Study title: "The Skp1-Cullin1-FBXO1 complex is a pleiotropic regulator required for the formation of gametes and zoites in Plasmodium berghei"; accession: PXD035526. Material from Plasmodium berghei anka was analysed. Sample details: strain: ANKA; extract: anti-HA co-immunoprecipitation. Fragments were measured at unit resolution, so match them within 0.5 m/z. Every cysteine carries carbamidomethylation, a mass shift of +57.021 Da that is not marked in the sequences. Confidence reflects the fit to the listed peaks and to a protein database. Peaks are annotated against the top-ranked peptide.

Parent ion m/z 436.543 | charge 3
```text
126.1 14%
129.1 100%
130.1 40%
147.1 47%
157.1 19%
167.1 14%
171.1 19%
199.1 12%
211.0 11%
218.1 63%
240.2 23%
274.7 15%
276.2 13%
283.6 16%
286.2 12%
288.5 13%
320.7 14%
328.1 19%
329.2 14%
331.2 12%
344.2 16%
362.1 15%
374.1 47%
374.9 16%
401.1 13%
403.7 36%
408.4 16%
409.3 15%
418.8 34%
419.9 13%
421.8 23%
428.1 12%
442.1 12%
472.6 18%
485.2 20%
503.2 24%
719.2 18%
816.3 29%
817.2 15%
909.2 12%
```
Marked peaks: {"147.1": "y1 +K", "218.1": "y2 +A", "374.1": "y4 +GV", "503.2": "y5 +E", "719.2": "y7 +SE", "816.3": "y8 +P", "472.6": "y9(2+) +K", "129.1": "y1-H2O", "485.2": "y5-H2O", "817.2": "y8 iso1"}
Call: ESM(+15.99)KPSEEGVAK [near certain, 99%]
PTMs: oxidation on M3
Chemical formula: C53H90N14O22S
Theoretical neutral mass: 1306.6075 Da
Share of listed intensity explained: 43%
Bonds covered: 7 of 11